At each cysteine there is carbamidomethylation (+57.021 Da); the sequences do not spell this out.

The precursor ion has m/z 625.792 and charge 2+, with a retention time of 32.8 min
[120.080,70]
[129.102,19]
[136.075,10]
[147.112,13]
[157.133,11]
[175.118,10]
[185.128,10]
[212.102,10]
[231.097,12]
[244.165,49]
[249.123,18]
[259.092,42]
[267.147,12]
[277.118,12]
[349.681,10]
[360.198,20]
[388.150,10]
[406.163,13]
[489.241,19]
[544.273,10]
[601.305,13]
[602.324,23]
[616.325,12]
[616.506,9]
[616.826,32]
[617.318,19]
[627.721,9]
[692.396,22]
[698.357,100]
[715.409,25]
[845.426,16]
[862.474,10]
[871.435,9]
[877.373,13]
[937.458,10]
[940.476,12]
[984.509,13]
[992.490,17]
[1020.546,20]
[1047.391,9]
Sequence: EEFFPNTPNR
Estimated confidence: almost certain, 99%
Monoisotopic mass: 1249.5728 Da | Intensity explained: 46% | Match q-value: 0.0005 | Neutral mass: 1249.569 Da
Ion assignments: 175.118 is y1, 601.305 is y5, 698.357 is y6, 349.681 is y6^2, 845.426 is y7, 992.490 is y8, 259.092 is b2, 406.163 is b3, 388.150 is b3-18, 231.097 is a2, 212.102 is int(PN), 249.123 is int(EF-28), 277.118 is int(EF), 120.080 is imm(F)

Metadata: The origin of the sample is Flavobacterium johnsoniae UW101. The digesting enzyme was trypsin. Instrument used: Orbitrap Fusion Lumos.